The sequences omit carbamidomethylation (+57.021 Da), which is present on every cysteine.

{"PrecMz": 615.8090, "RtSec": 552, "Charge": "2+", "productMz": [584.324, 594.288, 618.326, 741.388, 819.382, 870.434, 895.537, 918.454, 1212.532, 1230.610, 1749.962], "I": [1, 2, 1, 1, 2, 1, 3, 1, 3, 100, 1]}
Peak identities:
ion	m/z
y7	819.382
y8	918.454
b6	741.388
b7	870.434
precursor	1230.610
Sequences that fit: {"(+27.99)-RQVSIEEGER": "35%"}
Neutral mass: 1229.603 Da

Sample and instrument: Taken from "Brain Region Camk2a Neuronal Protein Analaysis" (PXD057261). Organism(s): Mus musculus. The digestion used trypsin. Measured on timsTOF Pro.